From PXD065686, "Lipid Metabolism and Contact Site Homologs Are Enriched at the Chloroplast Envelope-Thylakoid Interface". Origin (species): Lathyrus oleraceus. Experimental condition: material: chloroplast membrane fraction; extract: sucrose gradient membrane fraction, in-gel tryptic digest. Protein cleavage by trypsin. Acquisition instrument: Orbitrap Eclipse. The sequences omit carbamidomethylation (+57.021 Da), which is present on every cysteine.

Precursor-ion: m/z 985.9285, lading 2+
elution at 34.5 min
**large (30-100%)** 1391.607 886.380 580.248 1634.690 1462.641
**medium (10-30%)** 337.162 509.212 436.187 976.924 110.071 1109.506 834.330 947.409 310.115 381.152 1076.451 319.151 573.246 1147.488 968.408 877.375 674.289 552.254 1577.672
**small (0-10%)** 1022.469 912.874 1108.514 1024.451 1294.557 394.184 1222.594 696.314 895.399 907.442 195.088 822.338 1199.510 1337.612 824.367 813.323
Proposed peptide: AQHGDAPFAELCTHCEK [0.99]
Modified residues: only the fixed ones
Explained intensity: 88%
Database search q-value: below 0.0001
Annotated peaks:
1391.607 → y_11+
886.380 → y_15++
580.248 → b_6+
1634.690 → y_14+
1462.641 → y_12+
337.162 → b_3+
509.212 → b_5+
436.187 → y_3+
976.924 → p-H2O++
110.071 → imm(H)
834.330 → y_6+
947.409 → y_7+
310.115 → HGD internal
381.152 → HGDA internal
1076.451 → y_8+
319.151 → b_3-H2O+
573.246 → y_4+
1147.488 → y_9+
877.375 → y_15-H2O++
674.289 → y_5+
552.254 → a_6+
1577.672 → y_13+
912.874 → b_16++
1024.451 → b_10+
1294.557 → y_10+
394.184 → b_4+
696.314 → y_11++
895.399 → b_9+
195.088 → HG internal
824.367 → b_8+